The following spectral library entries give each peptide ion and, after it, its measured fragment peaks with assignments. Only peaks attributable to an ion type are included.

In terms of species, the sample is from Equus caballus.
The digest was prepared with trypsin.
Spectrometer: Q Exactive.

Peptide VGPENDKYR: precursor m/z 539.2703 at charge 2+
```
136.08 ... 4.1 (immonium Y)
155.08 ... 51.1 (int(GP))
175.12 ... 54.0 (y1)
199.11 ... 50.8 (int(PE-CO))
227.10 ... 38.1 (int(PE))
244.13 ... 5.1 (int(DK))
266.11 ... 6.4 (int(GPE-H2O))
284.12 ... 15.3 (int(GPE))
321.16 ... 4.5 (y2-NH3)
338.18 ... 29.7 (y2)
341.14 ... 8.2 (int(PEN))
403.69 ... 4.6 (y6-H2O++)
456.17 ... 8.8 (int(PEND))
466.28 ... 69.5 (y3)
564.28 ... 5.5 (y4-NH3)
581.30 ... 29.6 (y4)
678.32 ... 18.2 (y5-NH3)
695.35 ... 100.0 (y5)
806.38 ... 19.0 (y6-H2O)
824.39 ... 75.0 (y6)
921.44 ... 36.5 (y7)
961.44 ... 5.4 (y8-NH3)
978.46 ... 41.6 (y8)
```
Estimated confidence: 99%

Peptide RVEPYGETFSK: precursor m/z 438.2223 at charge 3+
```
130.09 ... 9.0 (y1-NH3)
136.08 ... 100.0 (immonium Y)
147.11 ... 13.7 (y1)
159.08 ... 7.0 (int(GE-CO))
187.07 ... 13.4 (int(GE))
216.13 ... 9.4 (y2-H2O)
221.13 ... 9.3 (int(TF-CO))
228.18 ... 11.1 (a2)
233.13 ... 8.0 (b4-NH3++)
234.14 ... 31.8 (y2)
239.15 ... 2.8 (b2-NH3)
249.12 ... 3.5 (int(TF))
256.18 ... 23.9 (b2)
270.11 ... 8.5 (int(GET-H2O))
288.12 ... 10.2 (int(GET))
357.22 ... 18.7 (a3)
367.21 ... 10.2 (b3-H2O)
381.21 ... 12.3 (y3)
385.22 ... 74.7 (b3)
465.25 ... 3.1 (b4-NH3)
482.27 ... 42.2 (b4)
611.30 ... 2.3 (y5)
617.34 ... 7.1 (a5)
645.34 ... 3.4 (b5)
650.32 ... 3.3 (y6-H2O)
668.32 ... 20.7 (y6)
702.36 ... 5.2 (b6)
```
Estimated confidence: 99%

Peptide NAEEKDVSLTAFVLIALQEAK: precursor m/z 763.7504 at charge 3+
```
130.09 ... 22.4 (y1-NH3)
147.11 ... 29.6 (y1)
158.09 ... 53.3 (a2)
185.13 ... 25.5 (int(IA))
185.17 ... 19.8 (int(VL-CO))
186.09 ... 78.0 (b2)
199.18 ... 25.6 (int(LI-CO))
213.16 ... 20.1 (int(VL))
218.15 ... 47.9 (y2)
219.15 ... 27.9 (int(FV-CO))
227.18 ... 30.4 (int(LI))
242.15 ... 33.9 (int(LQ))
247.14 ... 26.9 (int(FV))
258.11 ... 34.1 (int(QE))
298.21 ... 32.4 (int(LIA))
313.19 ... 17.2 (int(ALQ))
315.13 ... 26.2 (b3)
329.15 ... 24.1 (int(QEA))
329.18 ... 47.2 (y3-H2O)
347.19 ... 43.1 (y3)
371.19 ... 17.9 (int(LQE))
442.23 ... 21.5 (int(ALQE))
457.24 ... 26.0 (y4-H2O)
458.22 ... 30.0 (y4-NH3)
475.25 ... 40.7 (y4)
588.34 ... 65.9 (y5)
659.37 ... 85.4 (y6)
772.46 ... 100.0 (y7)
786.36 ... 24.1 (b7)
885.54 ... 57.3 (y8)
984.60 ... 26.3 (y9)
1158.56 ... 25.1 (b11)
```
Estimated confidence: 99%